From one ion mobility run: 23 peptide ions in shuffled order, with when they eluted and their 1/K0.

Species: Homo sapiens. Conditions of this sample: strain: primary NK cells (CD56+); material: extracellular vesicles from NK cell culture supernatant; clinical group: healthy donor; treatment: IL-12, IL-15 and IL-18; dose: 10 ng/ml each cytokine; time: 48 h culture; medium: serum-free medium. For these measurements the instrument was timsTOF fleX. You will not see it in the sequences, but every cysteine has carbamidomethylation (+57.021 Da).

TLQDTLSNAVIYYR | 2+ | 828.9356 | 36.9 min | 1.100
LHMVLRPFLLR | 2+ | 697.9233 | 29.6 min | 1.040
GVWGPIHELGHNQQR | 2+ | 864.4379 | 16.4 min | 1.134
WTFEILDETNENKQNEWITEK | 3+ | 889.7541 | 41.0 min | 0.978
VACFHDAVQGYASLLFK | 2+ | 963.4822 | 42.0 min | 1.201
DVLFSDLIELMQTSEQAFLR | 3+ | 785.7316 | 65.7 min | 1.016
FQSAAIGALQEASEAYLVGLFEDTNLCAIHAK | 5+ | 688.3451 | 61.5 min | 0.950
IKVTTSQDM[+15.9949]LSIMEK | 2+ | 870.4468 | 21.6 min | 1.131
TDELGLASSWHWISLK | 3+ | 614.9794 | 45.3 min | 0.913
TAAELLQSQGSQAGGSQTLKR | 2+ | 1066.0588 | 15.8 min | 1.261
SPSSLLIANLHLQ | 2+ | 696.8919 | 40.7 min | 1.050
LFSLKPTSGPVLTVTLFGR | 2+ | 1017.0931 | 47.3 min | 1.253
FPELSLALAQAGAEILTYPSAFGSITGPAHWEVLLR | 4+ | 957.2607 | 65.2 min | 1.211
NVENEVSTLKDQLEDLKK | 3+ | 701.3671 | 31.3 min | 0.914
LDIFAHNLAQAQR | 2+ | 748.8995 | 24.9 min | 1.078
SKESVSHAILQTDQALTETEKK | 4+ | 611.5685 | 19.1 min | 0.945
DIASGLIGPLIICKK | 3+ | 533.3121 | 41.2 min | 0.881
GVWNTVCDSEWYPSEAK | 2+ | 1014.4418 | 34.6 min | 1.171
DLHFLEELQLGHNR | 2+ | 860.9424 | 34.1 min | 1.165
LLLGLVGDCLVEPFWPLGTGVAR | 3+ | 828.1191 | 63.4 min | 1.104
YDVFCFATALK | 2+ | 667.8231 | 43.5 min | 0.955
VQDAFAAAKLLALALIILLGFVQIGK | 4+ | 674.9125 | 66.1 min | 1.028
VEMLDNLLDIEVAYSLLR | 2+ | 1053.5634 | 63.1 min | 1.237